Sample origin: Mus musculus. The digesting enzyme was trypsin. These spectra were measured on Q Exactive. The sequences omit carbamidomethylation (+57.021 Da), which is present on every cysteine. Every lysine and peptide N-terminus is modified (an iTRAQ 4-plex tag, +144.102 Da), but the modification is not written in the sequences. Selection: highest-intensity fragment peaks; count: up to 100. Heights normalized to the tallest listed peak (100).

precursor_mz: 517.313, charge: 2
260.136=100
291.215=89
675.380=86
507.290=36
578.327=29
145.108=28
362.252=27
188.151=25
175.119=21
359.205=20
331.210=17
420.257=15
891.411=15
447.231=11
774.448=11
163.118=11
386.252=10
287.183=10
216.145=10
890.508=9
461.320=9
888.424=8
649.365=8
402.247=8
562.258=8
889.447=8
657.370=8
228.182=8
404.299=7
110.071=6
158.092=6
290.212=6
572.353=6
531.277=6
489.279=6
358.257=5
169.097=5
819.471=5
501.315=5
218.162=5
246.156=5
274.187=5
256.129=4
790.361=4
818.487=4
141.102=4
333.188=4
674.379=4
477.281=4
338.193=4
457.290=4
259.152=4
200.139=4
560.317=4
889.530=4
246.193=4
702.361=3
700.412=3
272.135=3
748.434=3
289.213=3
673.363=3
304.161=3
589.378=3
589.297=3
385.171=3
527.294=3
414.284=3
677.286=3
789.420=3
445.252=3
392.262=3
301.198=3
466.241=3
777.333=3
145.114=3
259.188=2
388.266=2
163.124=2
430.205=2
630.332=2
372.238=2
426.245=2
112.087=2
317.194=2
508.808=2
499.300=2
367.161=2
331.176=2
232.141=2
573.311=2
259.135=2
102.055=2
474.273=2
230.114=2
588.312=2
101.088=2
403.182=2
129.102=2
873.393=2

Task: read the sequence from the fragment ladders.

Precursor m/z 517.313 at 2+ works out to 1032.611 Da neutral mass.

The y ladder begins at 19.018 (water plus a proton) and is read from the C-terminus:
y1 291.215: +272.197 = K(+144.10)
y2 404.299: +113.084 = L/I
y3 461.320: +57.021 = G
y4 589.378: +128.058 = Q
y6 818.487: +229.109 = possibly Q + T
Last y -> MH+ (whole peptide): 215.13 = A with the terminal +144.10

b ladder as read from the N-terminus, with a proton (1.007) as the base:
b1 216.145: +215.138 = A with the terminal +144.10
b2 317.194: +101.049 = T
b3 445.252: +128.058 = Q
b4 573.311: +128.059 = Q
b5 630.332: +57.021 = G
The gap from the last b ion to the whole peptide (MH+, less water) is 385.28, which corresponds to possibly K(+144.10) + L/I

Peptide: ATQQGLK | calculated mass: 1032.617 Da. These steps cannot tell L from I.

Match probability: 0.99
Assigned peaks: 291.215 y1 | 404.299 y2 | 461.320 y3 | 589.378 y4 | 818.487 y6 | 216.145 b1 | 317.194 b2 | 445.252 b3 | 573.311 b4 | 630.332 b5 | 274.187 y1-NH3 | 572.353 y4-NH3 | 700.412 y5-NH3 | 188.151 a1 | 145.108 intact tag